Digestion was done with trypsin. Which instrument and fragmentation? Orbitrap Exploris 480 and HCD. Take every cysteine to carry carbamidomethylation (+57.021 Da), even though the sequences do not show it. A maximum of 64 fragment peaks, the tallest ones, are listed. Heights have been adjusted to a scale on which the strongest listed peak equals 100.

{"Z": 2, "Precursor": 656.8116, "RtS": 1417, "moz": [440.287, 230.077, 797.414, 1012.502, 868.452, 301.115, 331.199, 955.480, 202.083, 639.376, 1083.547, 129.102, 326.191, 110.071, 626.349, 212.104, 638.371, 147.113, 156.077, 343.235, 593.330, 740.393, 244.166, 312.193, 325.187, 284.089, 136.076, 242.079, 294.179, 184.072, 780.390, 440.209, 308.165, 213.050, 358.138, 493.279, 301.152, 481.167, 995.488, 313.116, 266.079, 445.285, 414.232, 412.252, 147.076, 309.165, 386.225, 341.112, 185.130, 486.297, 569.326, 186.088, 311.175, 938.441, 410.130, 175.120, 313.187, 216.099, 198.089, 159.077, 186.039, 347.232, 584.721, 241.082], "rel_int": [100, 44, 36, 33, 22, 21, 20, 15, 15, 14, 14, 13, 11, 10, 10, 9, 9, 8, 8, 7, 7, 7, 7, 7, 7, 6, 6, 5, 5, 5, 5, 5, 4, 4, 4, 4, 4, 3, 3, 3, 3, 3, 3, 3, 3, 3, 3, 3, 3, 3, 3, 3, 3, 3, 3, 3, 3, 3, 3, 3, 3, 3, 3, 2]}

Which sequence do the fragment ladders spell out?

The 2+ precursor ion, m/z 656.8116, has neutral mass 1311.609 Da.

y ions: C-terminus first, starting mass water plus a proton (19.018):
y1 147.113: +128.095 = K
y3 343.235: +196.122 = tentatively P + V, order unknown
y4 440.287: +97.052 = P
y5 569.326: +129.039 = E
y6 626.349: +57.023 = G
y7 740.393: +114.044 = N
y8 797.414: +57.021 = G
y9 868.452: +71.038 = A
y10 955.480: +87.028 = S
y11 1012.502: +57.022 = G
y12 1083.547: +71.045 = A
Gap from the last y ion to MH+: 229.07 = tentatively D + N, order unknown

Starting from a proton (1.007), the b series reads from the N-terminus:
b2 230.077: +229.070 = tentatively D + N, order unknown
b3 301.115: +71.038 = A
b4 358.138: +57.023 = G

From these steps alone: {229.070}AGSAGNGEP{196.122}K.

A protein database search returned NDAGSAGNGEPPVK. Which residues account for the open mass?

229.070 Da is ND, whose residues add up to 229.070.
196.122 Da is PV, whose residues add up to 196.121.
Whole peptide: calculated 1311.606 Da, measured 1311.609.

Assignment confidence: 0.99
Ions assigned: 147.11 (y1) | 343.24 (y3) | 440.29 (y4) | 569.33 (y5) | 626.35 (y6) | 740.39 (y7) | 797.41 (y8) | 868.45 (y9) | 955.48 (y10) | 1012.50 (y11) | 1083.55 (y12) | 230.08 (b2) | 301.12 (b3) | 358.14 (b4) | 129.10 (y1-H2O) | 780.39 (y8-NH3) | 938.44 (y10-NH3) | 995.49 (y11-NH3) | 213.05 (b2-NH3) | 284.09 (b3-NH3) | 341.11 (b4-NH3) | 202.08 (a2) | 159.08 (internal SA) | 198.09 (internal AGS-H2O) | 216.10 (internal AGS) | 294.18 (internal PPV)